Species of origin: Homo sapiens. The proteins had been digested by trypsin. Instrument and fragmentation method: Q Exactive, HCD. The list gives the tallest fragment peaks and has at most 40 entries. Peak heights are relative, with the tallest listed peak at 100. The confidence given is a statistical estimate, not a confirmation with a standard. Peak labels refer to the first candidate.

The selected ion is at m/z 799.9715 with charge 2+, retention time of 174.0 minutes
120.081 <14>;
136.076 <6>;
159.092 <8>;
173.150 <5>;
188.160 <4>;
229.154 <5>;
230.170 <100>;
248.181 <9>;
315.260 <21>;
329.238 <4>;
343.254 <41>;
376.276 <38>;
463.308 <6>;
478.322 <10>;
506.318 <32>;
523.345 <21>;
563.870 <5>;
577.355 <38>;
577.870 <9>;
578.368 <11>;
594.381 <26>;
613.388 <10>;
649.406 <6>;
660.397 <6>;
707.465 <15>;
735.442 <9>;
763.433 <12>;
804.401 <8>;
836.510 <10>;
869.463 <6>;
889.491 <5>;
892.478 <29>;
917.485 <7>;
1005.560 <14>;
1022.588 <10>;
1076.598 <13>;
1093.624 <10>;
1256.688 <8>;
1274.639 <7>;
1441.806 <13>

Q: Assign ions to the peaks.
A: y1 +K(tmt) (376.276); y2 +F (523.345); y3 +A (594.381); y4 +L (707.465); y5 +E (836.510); y6 +W (1022.588); y7 +A (1093.624); y8 +Y (1256.688); b1 +(tmt)-L (343.254); b2 +Y (506.318); b3 +A (577.355); b4 +W (763.433); b5 +E (892.478); b6 +L (1005.560); b7 +A (1076.598); a1 (315.260); a2 (478.322); a4 (735.442); immonium F (120.081); immonium Y (136.076); immonium W (159.092); tag ion (230.170)

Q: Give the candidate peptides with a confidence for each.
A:
1. (tmt)-LYAWELAFK(tmt) (high, 99%)